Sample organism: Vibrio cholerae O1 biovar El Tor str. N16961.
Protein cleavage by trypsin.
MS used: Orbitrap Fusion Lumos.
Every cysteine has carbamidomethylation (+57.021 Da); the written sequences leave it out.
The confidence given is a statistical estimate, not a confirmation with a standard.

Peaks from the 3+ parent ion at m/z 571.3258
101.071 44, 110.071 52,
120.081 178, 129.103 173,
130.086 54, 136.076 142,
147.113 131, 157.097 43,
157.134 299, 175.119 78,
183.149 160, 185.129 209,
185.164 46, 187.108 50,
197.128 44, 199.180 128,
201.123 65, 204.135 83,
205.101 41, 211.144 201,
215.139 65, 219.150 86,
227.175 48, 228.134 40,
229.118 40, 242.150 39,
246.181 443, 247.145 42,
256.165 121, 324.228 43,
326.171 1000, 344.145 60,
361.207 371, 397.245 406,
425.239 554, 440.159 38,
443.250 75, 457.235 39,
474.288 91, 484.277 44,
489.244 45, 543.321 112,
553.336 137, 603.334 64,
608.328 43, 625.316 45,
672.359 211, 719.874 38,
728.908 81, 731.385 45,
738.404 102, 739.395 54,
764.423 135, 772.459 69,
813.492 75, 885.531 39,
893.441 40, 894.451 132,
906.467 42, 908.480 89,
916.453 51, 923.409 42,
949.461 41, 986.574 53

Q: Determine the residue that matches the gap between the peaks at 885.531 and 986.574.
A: The difference is 101.043, which corresponds to threonine (T), residue mass 101.048.

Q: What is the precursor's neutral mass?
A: With 1.00728 as the proton mass, (m/z − 1.00728) × 3 = 1710.956 Da.

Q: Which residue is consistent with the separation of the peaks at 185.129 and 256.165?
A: It works out to 71.036, which fits alanine (A) (residue mass 71.037).

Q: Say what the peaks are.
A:
ion	m/z
y1-H2O	129.103
y1-NH3	130.086
y1	147.113
a2	157.134
b2	185.129
y2-NH3	187.108
y2	204.135
internal ALG	242.150
b3	256.165
y5	543.321
y11²⁺	608.328
y13²⁺	672.359
y14²⁺	728.908
y15²⁺	764.423
y7	772.459
y8	885.531
y9	986.574

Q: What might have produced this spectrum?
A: ALALGANDTLTKPEIGK
Match probability: 0.99

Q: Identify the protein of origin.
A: Chemotaxis protein CheV (VC_1602, Q9KRN4), residues 300 to 316.

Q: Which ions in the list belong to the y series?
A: y1, y2, y5, y7, y8, y9, y11, y13, y14 and y15.

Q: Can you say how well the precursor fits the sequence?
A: The calculated m/z equals 571.3245; accordingly, the error equals +2.3 ppm.